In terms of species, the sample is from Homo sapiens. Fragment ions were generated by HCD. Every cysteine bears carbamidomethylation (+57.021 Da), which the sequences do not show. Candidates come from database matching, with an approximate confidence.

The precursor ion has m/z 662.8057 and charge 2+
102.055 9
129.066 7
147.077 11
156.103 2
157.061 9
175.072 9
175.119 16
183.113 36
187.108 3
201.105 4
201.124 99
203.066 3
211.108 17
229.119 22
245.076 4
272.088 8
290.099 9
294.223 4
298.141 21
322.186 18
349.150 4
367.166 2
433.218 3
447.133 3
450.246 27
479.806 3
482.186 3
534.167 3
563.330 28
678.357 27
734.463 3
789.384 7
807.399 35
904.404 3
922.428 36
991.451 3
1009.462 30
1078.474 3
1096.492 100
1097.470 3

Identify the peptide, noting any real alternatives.
EVSSDEDIQFR
Probability: 0.99
Alternative assignments: none found

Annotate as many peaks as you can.
175.119 y1 | 322.186 y2 | 450.246 y3 | 563.330 y4 | 678.357 y5 | 807.399 y6 | 922.428 y7 | 1009.462 y8 | 1096.492 y9 | 229.119 b2 | 433.218 y3-NH3 | 789.384 y6-H2O | 991.451 y8-H2O | 1078.474 y9-H2O | 211.108 b2-H2O | 298.141 b3-H2O | 102.055 a1 | 201.124 a2 | 147.077 SS-CO internal | 157.061 SS-H2O internal | 175.072 SS internal | 187.108 VS internal | 203.066 SD internal | 245.076 DE internal | 272.088 SSD-H2O internal | 290.099 SSD internal | 447.133 SDED internal